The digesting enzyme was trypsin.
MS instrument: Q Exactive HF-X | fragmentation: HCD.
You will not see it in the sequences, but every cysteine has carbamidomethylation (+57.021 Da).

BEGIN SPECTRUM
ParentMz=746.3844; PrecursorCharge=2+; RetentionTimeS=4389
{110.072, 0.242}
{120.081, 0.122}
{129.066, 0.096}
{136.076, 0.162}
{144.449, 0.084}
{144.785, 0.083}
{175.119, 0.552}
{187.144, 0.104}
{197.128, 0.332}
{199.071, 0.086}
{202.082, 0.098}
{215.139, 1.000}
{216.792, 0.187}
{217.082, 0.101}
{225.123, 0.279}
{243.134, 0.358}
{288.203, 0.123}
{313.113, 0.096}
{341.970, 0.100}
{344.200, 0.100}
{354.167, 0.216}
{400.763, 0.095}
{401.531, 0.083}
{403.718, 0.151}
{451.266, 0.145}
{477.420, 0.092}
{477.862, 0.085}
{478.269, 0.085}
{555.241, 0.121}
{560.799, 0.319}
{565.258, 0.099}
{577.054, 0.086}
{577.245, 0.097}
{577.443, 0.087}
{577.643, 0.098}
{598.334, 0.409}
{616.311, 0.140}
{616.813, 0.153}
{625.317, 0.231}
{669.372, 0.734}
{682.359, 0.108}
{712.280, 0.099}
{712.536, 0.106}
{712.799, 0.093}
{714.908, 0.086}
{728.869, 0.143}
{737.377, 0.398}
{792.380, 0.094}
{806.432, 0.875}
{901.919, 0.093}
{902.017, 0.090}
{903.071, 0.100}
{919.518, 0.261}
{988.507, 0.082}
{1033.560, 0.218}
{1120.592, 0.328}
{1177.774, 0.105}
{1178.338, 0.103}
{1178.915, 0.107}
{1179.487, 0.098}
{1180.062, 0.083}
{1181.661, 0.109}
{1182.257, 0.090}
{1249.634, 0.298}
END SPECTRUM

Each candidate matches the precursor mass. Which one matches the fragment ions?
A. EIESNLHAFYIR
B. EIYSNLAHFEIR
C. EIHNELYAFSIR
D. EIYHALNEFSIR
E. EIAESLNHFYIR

EIESNLHAFYIR (A). Matched b and y ion counts: 14 for A, 5 for B, 5 for C, 5 for D and 7 for E.

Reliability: near certain, 99%
Annotated peaks: 110.072 (imm H); 120.081 (imm F); 136.076 (imm Y); 175.119 (y1); 199.071 (int(ES-H2O)); 202.082 (int(SN)); 215.139 (a2); 217.082 (int(ES)); 225.123 (b2-H2O); 243.134 (b2); 288.203 (y2); 354.167 (b3-H2O); 403.718 (y6²⁺); 451.266 (y3); 555.241 (b5-H2O); 560.799 (y9²⁺); 598.334 (y4); 616.311 (y10-H2O²⁺); 616.813 (y10-NH3²⁺); 625.317 (y10²⁺); 669.372 (y5); 737.377 (precursor-H2O²⁺); 806.432 (y6); 919.518 (y7); 1033.560 (y8); 1120.592 (y9); 1249.634 (y10)